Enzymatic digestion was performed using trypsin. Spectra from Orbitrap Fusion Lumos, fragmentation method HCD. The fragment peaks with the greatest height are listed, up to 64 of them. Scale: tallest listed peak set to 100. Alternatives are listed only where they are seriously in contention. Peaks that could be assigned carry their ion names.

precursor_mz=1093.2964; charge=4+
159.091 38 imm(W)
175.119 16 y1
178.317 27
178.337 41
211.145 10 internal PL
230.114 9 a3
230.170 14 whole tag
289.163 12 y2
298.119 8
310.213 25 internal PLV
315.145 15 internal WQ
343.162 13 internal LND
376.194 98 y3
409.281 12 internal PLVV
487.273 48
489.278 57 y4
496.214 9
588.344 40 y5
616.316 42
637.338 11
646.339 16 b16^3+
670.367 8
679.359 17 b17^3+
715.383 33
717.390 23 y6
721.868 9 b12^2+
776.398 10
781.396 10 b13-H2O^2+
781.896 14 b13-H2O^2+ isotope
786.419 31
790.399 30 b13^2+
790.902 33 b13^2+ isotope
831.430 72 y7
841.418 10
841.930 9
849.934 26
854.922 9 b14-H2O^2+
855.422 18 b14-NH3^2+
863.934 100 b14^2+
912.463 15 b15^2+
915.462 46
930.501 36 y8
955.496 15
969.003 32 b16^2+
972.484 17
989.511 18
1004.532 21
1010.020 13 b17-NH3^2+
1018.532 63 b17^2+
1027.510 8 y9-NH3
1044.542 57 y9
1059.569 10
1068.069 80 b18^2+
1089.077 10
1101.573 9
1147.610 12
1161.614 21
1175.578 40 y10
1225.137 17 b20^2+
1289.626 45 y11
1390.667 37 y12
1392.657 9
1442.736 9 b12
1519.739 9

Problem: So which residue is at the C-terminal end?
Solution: Arginine (R).

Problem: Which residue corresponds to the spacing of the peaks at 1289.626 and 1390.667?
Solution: The observed gap, 101.041, agrees with the residue mass of threonine (T), 101.048.

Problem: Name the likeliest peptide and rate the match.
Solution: AADEVAEGK[TMT6plex]LNDHFPLVVWQTGSGTQTNMNVNEVISNR
Confidence: high, 99%

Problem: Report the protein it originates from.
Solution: Fumarate hydratase, mitochondrial (FH, P07954), residues 123 to 160.